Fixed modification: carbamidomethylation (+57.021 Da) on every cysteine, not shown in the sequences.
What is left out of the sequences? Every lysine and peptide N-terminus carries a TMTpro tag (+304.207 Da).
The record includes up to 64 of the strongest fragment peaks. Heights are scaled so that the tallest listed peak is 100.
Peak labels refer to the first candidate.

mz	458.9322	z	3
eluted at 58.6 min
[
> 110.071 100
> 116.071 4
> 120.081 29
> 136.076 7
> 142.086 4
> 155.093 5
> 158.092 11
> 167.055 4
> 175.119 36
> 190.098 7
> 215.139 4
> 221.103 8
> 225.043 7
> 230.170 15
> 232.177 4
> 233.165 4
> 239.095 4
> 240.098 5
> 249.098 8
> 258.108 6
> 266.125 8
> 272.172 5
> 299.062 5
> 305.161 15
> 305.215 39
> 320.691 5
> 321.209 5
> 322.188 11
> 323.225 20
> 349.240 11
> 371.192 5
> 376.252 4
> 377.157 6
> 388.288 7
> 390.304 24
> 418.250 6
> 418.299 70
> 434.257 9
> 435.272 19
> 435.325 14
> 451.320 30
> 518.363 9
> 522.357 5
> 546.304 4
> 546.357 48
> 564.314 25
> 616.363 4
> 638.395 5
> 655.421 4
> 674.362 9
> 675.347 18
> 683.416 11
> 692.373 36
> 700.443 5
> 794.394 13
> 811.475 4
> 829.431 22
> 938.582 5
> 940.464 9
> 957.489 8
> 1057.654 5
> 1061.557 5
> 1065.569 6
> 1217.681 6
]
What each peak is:
- 175.12: y_1 +R
- 322.19: y_2 +F
- 435.27: y_3 +L
- 564.31: y_4 +E
- 692.37: y_5 +Q
- 829.43: y_6 +H
- 957.49: y_7 +Q
- 418.30: b_1 +L
- 546.36: b_2 +Q
- 683.42: b_3 +H
- 811.48: b_4 +Q
- 158.09: y_1-NH3
- 305.16: y_2-NH3
- 546.30: y_4-H2O
- 674.36: y_5-H2O
- 675.35: y_5-NH3
- 940.46: y_7-NH3
- 390.30: a_1
- 518.36: a_2
- 655.42: a_3
- 240.10: QE-H2O internal
- 258.11: QE internal
- 266.13: QH internal
- 371.19: QEL internal
- 110.07: imm. H
- 120.08: imm. F
- 305.22: cleaved tag
Match: LQHQELFR (secure, 99%)
PTMs: only the fixed ones
Molecular formula: C56[13C]7H100N16[15N]2O16
Calculated monoisotopic mass: 1373.7740 Da
Precursor mass error: +0.5 ppm
Observed mass: 1373.775 Da
Residues the ladder does not order: none

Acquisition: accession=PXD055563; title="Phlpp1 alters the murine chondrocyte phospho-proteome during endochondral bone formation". Origin (species): Mus musculus. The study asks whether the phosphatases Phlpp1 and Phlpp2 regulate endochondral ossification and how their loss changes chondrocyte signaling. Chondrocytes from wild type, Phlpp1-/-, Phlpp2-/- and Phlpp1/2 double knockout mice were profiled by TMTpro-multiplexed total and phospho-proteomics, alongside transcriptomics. Recorded for this sample: material: chondrocytes; extract: total protein (unenriched); fraction: 06. The peptides result from digestion with trypsin. Instrument = Orbitrap Fusion Lumos.